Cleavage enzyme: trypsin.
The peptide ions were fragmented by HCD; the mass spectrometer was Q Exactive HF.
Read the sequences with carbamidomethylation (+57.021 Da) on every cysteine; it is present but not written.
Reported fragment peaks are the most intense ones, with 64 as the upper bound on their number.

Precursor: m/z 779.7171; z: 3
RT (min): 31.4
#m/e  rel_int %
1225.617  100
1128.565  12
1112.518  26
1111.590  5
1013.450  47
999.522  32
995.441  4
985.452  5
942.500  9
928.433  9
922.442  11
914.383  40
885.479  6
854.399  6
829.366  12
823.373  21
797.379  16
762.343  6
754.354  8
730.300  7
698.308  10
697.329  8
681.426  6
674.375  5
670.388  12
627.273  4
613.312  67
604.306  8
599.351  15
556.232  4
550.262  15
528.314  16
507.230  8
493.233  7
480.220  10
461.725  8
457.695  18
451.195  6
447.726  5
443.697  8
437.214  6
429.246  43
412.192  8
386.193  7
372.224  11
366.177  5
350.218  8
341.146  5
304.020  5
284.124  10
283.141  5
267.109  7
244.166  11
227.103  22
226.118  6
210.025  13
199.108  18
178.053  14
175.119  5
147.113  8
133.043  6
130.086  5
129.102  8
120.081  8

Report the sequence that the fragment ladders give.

The precursor appears at m/z 779.7171 with charge 3+; its neutral mass is 2336.129 Da.

y series, reading in from the C-terminus, initial value water plus a proton (19.018):
y1 147.113: +128.095 = K
y3 372.224: +225.111 = tentatively P + Q, order unknown
y4 429.246: +57.022 = G
y5 528.314: +99.068 = V
y6 599.351: +71.037 = A
y7 670.388: +71.037 = A
y9 885.479: +215.091 = tentatively N + T, or Q + S, order unknown
y10 942.500: +57.021 = G
y11 999.522: +57.022 = G
y12 1128.565: +129.043 = E
y13 1225.617: +97.052 = P
How far from the last y ion to MH+? 1111.52 = an unassigned stretch

In the b series, reading runs from the N-terminus and begins at a proton (1.007):
b(n) 451.195: +450.188 = an unassigned stretch
b(n) 550.262: +99.067 = V
b(n) 697.329: +147.067 = F
b(n) 754.354: +57.025 = G
b(n) 914.383: +160.029 = C(+57.02)
b(n) 1013.450: +99.067 = V
b(n) 1112.518: +99.068 = V

That gives [450.188]VFGCVVPEGG[215.091]AAVG[225.111]K; these steps do not settle the rest.

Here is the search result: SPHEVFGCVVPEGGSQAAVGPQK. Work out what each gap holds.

- SPHE: calculated 450.186, observed 450.188
- SQ: calculated 215.091, observed 215.091
- PQ: calculated 225.111, observed 225.111
Total: 2336.122 Da calculated, 2336.129 Da from the precursor.

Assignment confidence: 99%
Peak labels: [(1225.617, "y13"), (613.312, "y13 2+"), (1013.450, "b9"), (429.246, "y4"), (914.383, "b8"), (999.522, "y11"), (1112.518, "b10"), (227.103, "internal-PE"), (199.108, "internal-PE-CO"), (457.695, "b8 2+"), (528.314, "y5"), (599.351, "y6"), (550.262, "b5"), (670.388, "y7"), (1128.565, "y12"), (372.224, "y3"), (284.124, "internal-PEG"), (942.500, "y10"), (129.102, "y1-H2O"), (120.081, "Imm-F"), (754.354, "b7"), (697.329, "b6"), (147.113, "y1"), (507.230, "b9 2+"), (604.306, "y13-H2O 2+"), (267.109, "internal-HE"), (451.195, "b4"), (133.043, "Imm-C(cam)"), (226.118, "internal-PQ"), (885.479, "y9"), (985.452, "a9"), (341.146, "internal-PEGG"), (130.086, "y1-NH3"), (366.177, "internal-HEV"), (283.141, "internal-GPQ"), (995.441, "b9-H2O"), (556.232, "internal-PEGGSQ")]